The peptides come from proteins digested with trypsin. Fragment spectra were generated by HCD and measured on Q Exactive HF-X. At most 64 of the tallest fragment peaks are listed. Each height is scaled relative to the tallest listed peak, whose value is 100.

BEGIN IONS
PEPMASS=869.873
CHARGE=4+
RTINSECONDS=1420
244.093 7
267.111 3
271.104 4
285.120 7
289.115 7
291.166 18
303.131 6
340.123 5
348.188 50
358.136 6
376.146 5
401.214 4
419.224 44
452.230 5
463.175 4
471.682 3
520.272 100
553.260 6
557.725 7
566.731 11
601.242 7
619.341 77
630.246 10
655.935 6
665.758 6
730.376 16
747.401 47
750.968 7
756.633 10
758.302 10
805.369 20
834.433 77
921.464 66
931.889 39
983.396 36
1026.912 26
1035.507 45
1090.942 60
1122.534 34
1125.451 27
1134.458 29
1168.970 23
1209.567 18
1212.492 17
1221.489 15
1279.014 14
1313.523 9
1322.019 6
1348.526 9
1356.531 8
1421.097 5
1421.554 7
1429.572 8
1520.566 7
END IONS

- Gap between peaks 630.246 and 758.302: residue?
  Delta = 128.056; match: glutamine (Q) (residue mass 128.059).

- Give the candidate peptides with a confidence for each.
  1. SSSSGSHQDSATSEGDRSVCSQSSSNSSQVTAGSGK - 0.99

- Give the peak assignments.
  291.166 → y3 +SGK
348.188 → y4 +G
419.224 → y5 +A
520.272 → y6 +T
619.341 → y7 +V
747.401 → y8 +Q
834.433 → y9 +S
921.464 → y10 +S
1035.507 → y11 +N
1122.534 → y12 +S
1209.567 → y13 +S
630.246 → b7
758.302 → b8 +Q
566.731 → b12^2+
1348.526 → b14 +SE
1520.566 → b16 +GD
931.889 → b19^2+ +RSV
983.396 → b20^2+ +C
655.935 → b20^3+
1026.912 → b21^2+ +S
1090.942 → b22^2+ +Q
1134.458 → b23^2+ +S
1221.489 → b25^2+ +SS
1322.019 → b27^2+ +NS
1429.572 → b29^2+ +SQ
401.214 → y5-H2O
730.376 → y8-NH3
452.230 → y10-H2O^2+
553.260 → y12-NH3^2+
244.093 → b3-H2O
471.682 → b10-H2O^2+
557.725 → b12-H2O^2+
601.242 → b13-H2O^2+
665.758 → b14-H2O^2+
1125.451 → b23-H2O^2+
1168.970 → b24-H2O^2+
1212.492 → b25-H2O^2+
1313.523 → b27-NH3^2+
1356.531 → b28-H2O^2+
271.104 → internal SSN-H2O
285.120 → internal SQS-H2O
289.115 → internal SSN
303.131 → internal SQS
376.146 → internal SSSN